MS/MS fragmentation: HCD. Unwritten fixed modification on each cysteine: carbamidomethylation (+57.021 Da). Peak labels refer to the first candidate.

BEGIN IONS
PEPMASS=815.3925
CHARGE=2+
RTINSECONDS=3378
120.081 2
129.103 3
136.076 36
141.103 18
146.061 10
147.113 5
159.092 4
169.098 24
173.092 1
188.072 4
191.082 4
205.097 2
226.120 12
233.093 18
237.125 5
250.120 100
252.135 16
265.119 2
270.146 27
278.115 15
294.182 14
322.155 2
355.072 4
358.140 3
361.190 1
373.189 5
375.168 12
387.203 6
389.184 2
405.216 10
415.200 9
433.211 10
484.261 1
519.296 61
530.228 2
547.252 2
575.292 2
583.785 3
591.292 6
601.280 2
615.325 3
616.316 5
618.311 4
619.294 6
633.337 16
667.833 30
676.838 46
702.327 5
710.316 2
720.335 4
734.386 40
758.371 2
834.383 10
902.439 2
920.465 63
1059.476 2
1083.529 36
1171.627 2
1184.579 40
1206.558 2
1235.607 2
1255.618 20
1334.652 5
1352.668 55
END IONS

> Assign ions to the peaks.
y(1): 147.113
y(2): 294.182
y(4): 519.296
y(5): 633.337
y(6): 734.386
y(7): 920.465
y(8): 1083.529
y(9): 1184.579
y(10): 1255.618
y(11): 1352.668
y(11)^2+: 676.838
y(12)^2+: 758.371
b(2): 278.115
b(3): 375.168
b(5): 547.252
b(6): 710.316
y(1)-H2O: 129.103
y(3)-NH3: 405.216
y(5)-NH3: 616.316
y(9)-H2O^2+: 583.785
y(11)-H2O: 1334.652
y(11)-H2O^2+: 667.833
b(3)-NH3: 358.140
b(5)-NH3: 530.228
a(2): 250.120
PA-CO internal: 141.103
PA internal: 169.098
AT internal: 173.092
PQ internal: 226.120
TY-CO internal: 237.125
PAT-H2O internal: 252.135
TY internal: 265.119
PAT internal: 270.146
PQF internal: 373.189
YPAT internal: 433.211
PATYWT internal: 720.335
immonium F: 120.081
immonium Y: 136.076
immonium W: 159.092

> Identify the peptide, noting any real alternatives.
NYPATYWTNPQFK, probability 99%

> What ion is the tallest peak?
Identity of m/z 250.120: a(2) - the first 2 residues (NY), charge 1+, minus CO.

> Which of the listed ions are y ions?
y1, y2, y4, y5, y6, y7, y8, y9, y10, y11 and y12.

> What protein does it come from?
Calpain-8 (CAPN8, A6NHC0), residues 376 to 388.

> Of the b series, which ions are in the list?
b2, b3, b5 and b6.